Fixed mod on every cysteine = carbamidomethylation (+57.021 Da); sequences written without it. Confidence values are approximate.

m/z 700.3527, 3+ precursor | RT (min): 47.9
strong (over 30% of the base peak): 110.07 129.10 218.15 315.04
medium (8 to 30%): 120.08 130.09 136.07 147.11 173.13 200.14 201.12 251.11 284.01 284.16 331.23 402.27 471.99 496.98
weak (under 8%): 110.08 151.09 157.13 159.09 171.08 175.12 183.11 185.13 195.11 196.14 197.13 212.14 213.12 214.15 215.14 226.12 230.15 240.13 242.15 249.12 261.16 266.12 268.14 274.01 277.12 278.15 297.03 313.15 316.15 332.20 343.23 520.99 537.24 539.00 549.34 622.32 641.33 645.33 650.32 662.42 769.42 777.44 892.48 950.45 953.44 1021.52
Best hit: KTSLFEEDKEDDLFAIAK
ID confidence: confident, 99%
Mods: none | Molecular formula: C94H147N21O33 | Mass error: -5.1 ppm | Cleavages seen: 12 of 17 | Protein match: WASH complex subunit 2C (WASHC2C, Q9Y4E1) | Measured neutral mass: 2098.036 Da | Residues whose order the peaks leave open: K1-T2, L4-D8
What each peak is: 129.10 = y1-H2O+; 218.15 = y2+; 120.08 = imm(F); 147.11 = y1+; 130.09 = y1-NH3+; 201.12 = y2-NH3+; 200.14 = y2-H2O+; 402.27 = y4+; 331.23 = y3+; 892.48 = y8+; 549.34 = y5+; 1021.52 = y9+; 662.42 = y6+; 950.45 = b8+; 159.09 = b3++; 777.44 = y7+; 230.15 = b2+; 332.20 = int LFA; 213.12 = b2-NH3+; 212.14 = b2-H2O+

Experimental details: Origin (species): Homo sapiens. Digestion enzyme: trypsin. Ion dissociation was performed by HCD.